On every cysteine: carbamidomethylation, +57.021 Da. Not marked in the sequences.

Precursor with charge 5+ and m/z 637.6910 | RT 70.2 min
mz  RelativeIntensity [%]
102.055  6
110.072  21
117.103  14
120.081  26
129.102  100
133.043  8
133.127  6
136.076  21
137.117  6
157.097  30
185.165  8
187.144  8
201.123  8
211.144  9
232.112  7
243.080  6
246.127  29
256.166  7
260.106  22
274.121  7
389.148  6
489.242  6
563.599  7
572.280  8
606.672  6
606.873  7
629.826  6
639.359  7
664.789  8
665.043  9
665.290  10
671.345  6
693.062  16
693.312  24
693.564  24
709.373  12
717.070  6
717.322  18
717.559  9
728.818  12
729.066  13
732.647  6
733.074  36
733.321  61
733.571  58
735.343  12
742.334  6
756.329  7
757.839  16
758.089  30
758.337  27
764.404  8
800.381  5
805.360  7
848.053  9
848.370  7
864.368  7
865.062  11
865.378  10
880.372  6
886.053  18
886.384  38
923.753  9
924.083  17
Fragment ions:
ion	m/z
immonium E	102.055
immonium H	110.072
immonium F	120.081
a(2)	129.102
immonium C(cam)	133.043
b(2)	157.097
b(3)	256.166
int CID	389.148
y(4)	489.242
y(14)+++	563.599
y(5)-CH4SO	572.280
y(6)-CH4SO	671.345
y(18)+++	717.322
y(6)	735.343
y(22)+++	886.053
y(22)+++ isotope	886.384
y(23)+++	923.753
y(23)+++ isotope	924.083
Best hit: GVVCIDEFDKMSDMDRTAIHEVM(+15.99)EQGR
Conf.: probable, 85%
Alternative assignments: none of these, outside chance, 15%
PTMs: oxidation on M23 | Theoretical neutral mass: 3183.4093 Da | Precursor mass error: +2.9 ppm | Explained intensity: 35% | Species: Homo sapiens | Stretches of unproven order: G1-V2, D6-D9, K10-D13, M14-E21, V22-M23, E24-R27

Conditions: The sample material stems from Homo sapiens. Sample conditions: extract: whole proteome; method: triplex SILAC (light/medium/heavy), basic reversed-phase fractionation, Q Exactive; silac mix: light DMSO, medium lenalidomide 1 uM, heavy lenalidomide 10 uM; fraction: 06. The protease here was trypsin. Peptides were fragmented with HCD.